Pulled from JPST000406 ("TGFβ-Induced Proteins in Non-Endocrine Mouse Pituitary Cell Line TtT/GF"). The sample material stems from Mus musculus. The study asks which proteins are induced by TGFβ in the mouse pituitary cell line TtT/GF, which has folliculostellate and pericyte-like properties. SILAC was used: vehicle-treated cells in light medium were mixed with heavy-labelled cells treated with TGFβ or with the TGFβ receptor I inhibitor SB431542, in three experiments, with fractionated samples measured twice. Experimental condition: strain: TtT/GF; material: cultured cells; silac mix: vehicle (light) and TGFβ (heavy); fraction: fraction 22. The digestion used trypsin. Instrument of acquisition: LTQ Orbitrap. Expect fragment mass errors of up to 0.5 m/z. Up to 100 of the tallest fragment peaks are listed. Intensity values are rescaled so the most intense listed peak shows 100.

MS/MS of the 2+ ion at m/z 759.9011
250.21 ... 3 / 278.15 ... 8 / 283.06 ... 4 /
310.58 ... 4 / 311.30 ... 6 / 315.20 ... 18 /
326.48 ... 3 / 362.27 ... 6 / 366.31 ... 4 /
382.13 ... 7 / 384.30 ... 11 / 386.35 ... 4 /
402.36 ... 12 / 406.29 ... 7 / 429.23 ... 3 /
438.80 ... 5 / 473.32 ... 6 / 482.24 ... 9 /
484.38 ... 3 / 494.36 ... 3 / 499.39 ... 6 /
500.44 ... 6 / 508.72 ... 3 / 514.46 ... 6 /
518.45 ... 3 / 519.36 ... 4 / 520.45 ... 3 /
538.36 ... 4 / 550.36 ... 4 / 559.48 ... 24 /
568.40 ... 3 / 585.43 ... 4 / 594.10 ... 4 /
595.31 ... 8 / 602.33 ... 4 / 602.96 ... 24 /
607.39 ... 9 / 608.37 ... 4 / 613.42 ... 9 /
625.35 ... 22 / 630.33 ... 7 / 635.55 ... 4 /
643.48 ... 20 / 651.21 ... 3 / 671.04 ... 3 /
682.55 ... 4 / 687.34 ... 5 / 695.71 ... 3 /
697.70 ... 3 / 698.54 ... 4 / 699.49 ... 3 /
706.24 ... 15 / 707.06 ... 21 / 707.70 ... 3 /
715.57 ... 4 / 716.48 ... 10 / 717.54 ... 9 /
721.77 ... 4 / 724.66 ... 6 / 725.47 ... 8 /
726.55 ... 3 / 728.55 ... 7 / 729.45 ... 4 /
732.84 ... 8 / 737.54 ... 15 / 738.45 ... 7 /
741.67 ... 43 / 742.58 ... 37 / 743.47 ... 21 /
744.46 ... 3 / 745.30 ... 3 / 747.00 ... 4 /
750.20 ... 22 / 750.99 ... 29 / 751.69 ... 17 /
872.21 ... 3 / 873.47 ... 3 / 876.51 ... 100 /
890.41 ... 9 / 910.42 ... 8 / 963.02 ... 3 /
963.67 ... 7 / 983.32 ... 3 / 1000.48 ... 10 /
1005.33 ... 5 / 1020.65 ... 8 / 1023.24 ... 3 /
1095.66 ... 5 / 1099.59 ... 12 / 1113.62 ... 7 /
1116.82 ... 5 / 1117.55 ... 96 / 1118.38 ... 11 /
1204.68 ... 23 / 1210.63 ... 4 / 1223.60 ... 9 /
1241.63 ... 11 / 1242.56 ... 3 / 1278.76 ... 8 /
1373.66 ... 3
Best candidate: AGSVSPGSPPYLQPR(+6), probability 0.99
PTMs: a heavy SILAC label on R15
Monoisotopic mass: 1517.7934 Da
Intensity explained: 50%
Backbone bonds with an ion: 8 of 14
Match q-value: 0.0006
Species: Mus musculus
Stretches of unproven order: A1-V4, G7-S8, P14-R15
Fragment ions:
278.15 y2
315.20 b4
384.30 b5-H2O
402.36 b5
406.29 y3
438.80 y7++
482.24 y8++ or b6-NH3
499.39 b6
519.36 y4
538.36 b7-H2O
559.48 y10++
602.96 y11++
625.35 b8-H2O
643.48 y12-H2O++ or b8
682.55 y5
750.99 precursor-H2O++
876.51 y7
1000.48 b11
1020.65 y9
1095.66 b12-H2O
1099.59 y10-H2O
1113.62 b12
1117.55 y10
1118.38 y10 isotope
1204.68 y11
1223.60 b13-H2O
1241.63 b13
1242.56 b13 isotope